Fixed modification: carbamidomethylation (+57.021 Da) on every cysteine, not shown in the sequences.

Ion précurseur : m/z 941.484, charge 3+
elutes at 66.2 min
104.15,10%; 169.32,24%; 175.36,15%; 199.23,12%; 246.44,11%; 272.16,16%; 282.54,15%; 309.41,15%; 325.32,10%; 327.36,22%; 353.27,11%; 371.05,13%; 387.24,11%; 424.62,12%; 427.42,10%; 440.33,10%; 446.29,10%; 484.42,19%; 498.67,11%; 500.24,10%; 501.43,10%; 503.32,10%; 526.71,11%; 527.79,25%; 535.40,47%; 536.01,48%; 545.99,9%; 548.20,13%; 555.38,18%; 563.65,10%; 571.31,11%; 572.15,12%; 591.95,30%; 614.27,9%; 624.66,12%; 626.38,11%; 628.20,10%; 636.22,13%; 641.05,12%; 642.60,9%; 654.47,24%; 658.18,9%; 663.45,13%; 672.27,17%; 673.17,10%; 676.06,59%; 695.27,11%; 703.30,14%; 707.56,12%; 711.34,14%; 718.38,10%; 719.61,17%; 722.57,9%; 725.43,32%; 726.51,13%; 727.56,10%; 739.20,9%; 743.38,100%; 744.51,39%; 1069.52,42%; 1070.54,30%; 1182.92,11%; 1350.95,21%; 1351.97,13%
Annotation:
175.36 → y1 +R
446.29 → y4 +EAA
1069.52 → y10
535.40 → y10++
591.95 → y11++ +L
676.06 → y13++ +PA
719.61 → y14++ +S
1182.92 → y24++
371.05 → b4
672.27 → b7 +STI
353.27 → b4-H2O
725.43 → b8-H2O or y7-H2O
743.38 → y7 or b8
104.15 → imm M
673.17 → b7 isotope
1070.54 → y10 isotope
Putative IDs:
- TAPTSTIAPGVVMASSPALPTQPAEEAAR at M+1 (fairly high, 85%)
Monoisotopic mass: 2820.4328 Da; Observed mass: 2821.430 Da (M+1 peak); Residues whose order the peaks leave open: T1-T4, T6-I7, A8-S15, P17-A18, P20-E25, E26-A28

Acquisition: Species listed for the study: Homo sapiens and Mus musculus. Digestion of the proteins employed trypsin. Instrument: Orbitrap Fusion Lumos; fragmentation: HCD. Fragments were measured at unit resolution, so match them within 0.5 m/z.